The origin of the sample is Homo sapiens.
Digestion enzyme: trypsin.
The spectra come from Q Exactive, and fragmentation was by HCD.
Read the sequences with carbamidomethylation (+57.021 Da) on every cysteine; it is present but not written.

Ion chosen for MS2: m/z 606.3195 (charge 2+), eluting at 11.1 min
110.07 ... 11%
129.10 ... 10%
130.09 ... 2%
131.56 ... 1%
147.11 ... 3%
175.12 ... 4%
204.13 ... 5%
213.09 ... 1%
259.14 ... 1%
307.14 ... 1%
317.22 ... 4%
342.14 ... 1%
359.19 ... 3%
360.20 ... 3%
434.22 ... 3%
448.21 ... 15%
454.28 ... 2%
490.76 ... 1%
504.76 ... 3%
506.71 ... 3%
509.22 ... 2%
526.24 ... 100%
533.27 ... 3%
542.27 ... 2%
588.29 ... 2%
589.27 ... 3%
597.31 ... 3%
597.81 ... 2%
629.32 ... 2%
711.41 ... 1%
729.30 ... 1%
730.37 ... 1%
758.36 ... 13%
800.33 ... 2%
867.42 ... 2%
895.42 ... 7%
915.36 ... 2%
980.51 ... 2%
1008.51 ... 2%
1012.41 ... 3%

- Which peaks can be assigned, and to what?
  110.07 [imm H]; 129.10 [y1-H2O]; 130.09 [y1-NH3]; 147.11 [y1]; 204.13 [y2]; 317.22 [y3]; 448.21 [b7²⁺]; 454.28 [y4]; 504.76 [b8²⁺]; 533.27 [b9²⁺]; 597.31 [precursor-H2O²⁺]; 597.81 [precursor-NH3²⁺]; 629.32 [b5]; 730.37 [a6]; 758.36 [b6]; 867.42 [a7]; 895.42 [b7]; 980.51 [a8]; 1008.51 [b8]

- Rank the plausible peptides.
  RCQALEHLGK
Conf.: confident, 99%

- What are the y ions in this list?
  y1, y2, y3 and y4.

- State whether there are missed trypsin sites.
  missed=1; after R1.

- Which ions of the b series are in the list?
  b5, b6, b7, b8 and b9.